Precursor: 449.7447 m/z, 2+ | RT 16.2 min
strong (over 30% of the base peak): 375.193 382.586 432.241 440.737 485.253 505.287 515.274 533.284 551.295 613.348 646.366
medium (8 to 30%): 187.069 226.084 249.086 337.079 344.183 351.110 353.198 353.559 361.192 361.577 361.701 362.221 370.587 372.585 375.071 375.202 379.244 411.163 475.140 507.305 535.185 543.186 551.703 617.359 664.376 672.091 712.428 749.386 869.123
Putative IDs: {"EGVKHLCL": "99%"}
Modifications: none; Chemical formula: C39H67N11O11S; Backbone bonds with an ion: 5 of 7; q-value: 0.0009; Organism: Mus musculus; Precursor neutral mass: 897.475 Da; Order not shown by the fragments: E1-G2, C7-L8
Peaks accounted for: b2+ at 187.069, b7-H2O++ at 375.193, internal KHL at 379.244, p-H2O++ at 440.737, y4+ at 485.253, b5-H2O+ at 533.284, b5+ at 551.295, y5+ at 613.348, b6-H2O+ at 646.366, b6+ at 664.376, y6+ at 712.428, b7-H2O+ at 749.386

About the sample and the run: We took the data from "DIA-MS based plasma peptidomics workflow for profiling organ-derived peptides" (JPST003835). Biological source: Mus musculus. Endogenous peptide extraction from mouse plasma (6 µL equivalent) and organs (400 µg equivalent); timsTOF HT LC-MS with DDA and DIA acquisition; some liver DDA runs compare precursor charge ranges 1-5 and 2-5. Sample conditions: material: plasma; extract: endogenous peptide extract. A protease was not used on the sample before the peptides were measured. These spectra were measured on timsTOF HT.